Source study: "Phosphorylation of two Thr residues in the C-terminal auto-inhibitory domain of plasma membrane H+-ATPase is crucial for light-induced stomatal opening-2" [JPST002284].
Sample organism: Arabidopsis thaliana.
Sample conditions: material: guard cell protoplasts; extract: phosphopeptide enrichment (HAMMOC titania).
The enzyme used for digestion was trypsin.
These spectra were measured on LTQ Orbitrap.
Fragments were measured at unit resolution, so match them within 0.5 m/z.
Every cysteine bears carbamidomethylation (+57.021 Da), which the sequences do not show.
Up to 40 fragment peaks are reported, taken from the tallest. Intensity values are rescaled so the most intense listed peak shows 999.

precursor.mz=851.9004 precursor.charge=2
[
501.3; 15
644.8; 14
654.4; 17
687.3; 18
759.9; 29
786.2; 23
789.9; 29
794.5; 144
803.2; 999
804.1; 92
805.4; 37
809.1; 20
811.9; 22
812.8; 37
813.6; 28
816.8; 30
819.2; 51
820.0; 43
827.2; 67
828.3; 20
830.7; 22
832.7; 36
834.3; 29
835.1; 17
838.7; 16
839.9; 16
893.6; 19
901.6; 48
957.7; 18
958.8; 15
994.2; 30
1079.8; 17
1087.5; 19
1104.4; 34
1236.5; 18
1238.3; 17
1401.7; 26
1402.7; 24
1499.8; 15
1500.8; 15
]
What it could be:
* NALNQYPRFS[Phospho]LDGK: very likely
Modified residues: phosphorylation on S10; Elemental formula: C72H112N21O25P; Error: -0.8 ppm; Backbone bonds with an ion: 2 of 13; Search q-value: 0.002; Measured neutral mass: 1701.786 Da; Residues whose order the peaks leave open: A2-F9, S10-K14
Explained peaks:
501.3  y5-H3PO4
794.5  y13^2
803.2  p-H3PO4^2
901.6  y8-H3PO4
1104.4  b9
1401.7  b12-H3PO4
1402.7  b12-H3PO4 isotope